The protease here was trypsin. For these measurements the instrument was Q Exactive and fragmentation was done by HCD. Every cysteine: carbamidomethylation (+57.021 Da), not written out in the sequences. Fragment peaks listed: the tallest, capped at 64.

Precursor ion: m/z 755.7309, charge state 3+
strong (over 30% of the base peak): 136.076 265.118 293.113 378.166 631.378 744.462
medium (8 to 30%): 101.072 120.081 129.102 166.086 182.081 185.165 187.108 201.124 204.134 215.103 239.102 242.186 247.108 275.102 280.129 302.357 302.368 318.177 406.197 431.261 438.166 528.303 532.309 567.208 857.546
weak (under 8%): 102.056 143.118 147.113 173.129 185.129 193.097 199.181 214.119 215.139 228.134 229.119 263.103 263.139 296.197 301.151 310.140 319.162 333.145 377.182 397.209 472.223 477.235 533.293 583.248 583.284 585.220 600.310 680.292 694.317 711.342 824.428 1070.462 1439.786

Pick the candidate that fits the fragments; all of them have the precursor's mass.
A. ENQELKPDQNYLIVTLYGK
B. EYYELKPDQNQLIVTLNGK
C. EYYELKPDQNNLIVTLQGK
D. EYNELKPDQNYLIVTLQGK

Answer: B, EYYELKPDQNQLIVTLNGK. The counts of b and y ions that match are 2 for A, 11 for B, 5 for C and 3 for D.

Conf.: almost certain, 99%
Interpreted peaks: [(136.076, "Y immonium"), (265.118, "a2"), (293.113, "b2"), (744.462, "y7"), (631.378, "y6"), (129.102, "y1-H2O"), (532.309, "y5"), (857.546, "y8"), (187.108, "y2-NH3"), (201.124, "VT internal"), (204.134, "y2"), (438.166, "b3-H2O"), (318.177, "y3"), (567.208, "b4-H2O"), (431.261, "y4"), (242.186, "LK internal"), (275.102, "b2-H2O"), (101.072, "Q immonium"), (406.197, "YEL internal"), (228.134, "LN internal"), (1439.786, "y13"), (583.248, "PDQNQ internal"), (173.129, "VT-CO internal"), (301.151, "y3-NH3"), (215.139, "TL internal"), (585.220, "b4"), (680.292, "b5-H2O"), (102.056, "a1"), (147.113, "y1")]